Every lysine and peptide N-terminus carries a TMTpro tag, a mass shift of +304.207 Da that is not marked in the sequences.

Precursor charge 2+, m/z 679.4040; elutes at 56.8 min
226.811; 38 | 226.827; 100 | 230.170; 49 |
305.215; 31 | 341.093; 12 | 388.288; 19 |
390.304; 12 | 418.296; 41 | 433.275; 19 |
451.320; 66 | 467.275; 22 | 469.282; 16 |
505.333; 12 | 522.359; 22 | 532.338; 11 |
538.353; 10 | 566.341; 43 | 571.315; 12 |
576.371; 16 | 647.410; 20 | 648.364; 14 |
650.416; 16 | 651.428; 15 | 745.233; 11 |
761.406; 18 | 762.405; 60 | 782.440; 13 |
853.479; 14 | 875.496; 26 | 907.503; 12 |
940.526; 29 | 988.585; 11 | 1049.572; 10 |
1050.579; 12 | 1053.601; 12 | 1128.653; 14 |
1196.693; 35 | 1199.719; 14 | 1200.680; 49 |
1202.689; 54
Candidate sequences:
1) ISAAMEK (favoured, 80%)
2) LSAEMAK (outside chance, 10%)
Neutral mass: 1356.793 Da
Peaks accounted for (best match):
cleaved tag	305.22
a1	390.30
b1	418.30
y1	451.32
b2	505.33
b3	576.37
b4	647.41
y4	782.44
y5	853.48
b6	907.50
y6	940.53

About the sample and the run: For digestion, trypsin was used. Tandem mass spectra were obtained on Orbitrap Fusion Lumos.